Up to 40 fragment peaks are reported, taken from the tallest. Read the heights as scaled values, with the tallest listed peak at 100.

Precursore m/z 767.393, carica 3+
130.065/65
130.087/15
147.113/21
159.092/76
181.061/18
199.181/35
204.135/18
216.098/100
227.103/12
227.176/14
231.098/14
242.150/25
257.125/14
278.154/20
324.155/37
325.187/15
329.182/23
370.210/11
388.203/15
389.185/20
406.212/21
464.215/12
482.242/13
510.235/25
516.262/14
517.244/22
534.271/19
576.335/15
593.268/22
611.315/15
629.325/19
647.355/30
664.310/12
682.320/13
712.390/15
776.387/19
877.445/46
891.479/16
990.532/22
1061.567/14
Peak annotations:
216.098: b2
159.092: imm W
877.445: y7
324.155: int. PPE
647.355: y5
242.150: int. QL
510.235: int. PPEW
329.182: b3
990.532: y8
517.244: y4-NH3
406.212: y3
147.113: y1
389.185: y3-NH3
278.154: y2
629.325: b6
534.271: y4
388.203: y3-H2O
130.087: y1-NH3
611.315: b6-H2O
516.262: y4-H2O
231.098: int. TE
257.125: int. QQ
1061.567: y9
682.320: int. PPEWTA
227.103: int. PE
370.210: int. QLQ
Best candidate: SQLQTAPPEWTALTEIQQMK (0.99)
Modified residues: none
Backbone bonds with an ion: 11 of 19
Neutral mass: 2299.157 Da
Residues whose order the peaks leave open: S1-Q2, Q4-A6, P7-T11, T14-E15

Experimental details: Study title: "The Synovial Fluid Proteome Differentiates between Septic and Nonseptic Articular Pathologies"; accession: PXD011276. The sample analysed here came from Equus caballus. Recorded for this sample: material: synovial fluid; health: osteochondrosis; extract: ProteoMiner low-abundance protein enrichment, on-bead tryptic digest. Digestion was done with trypsin. These spectra were measured on Q Exactive.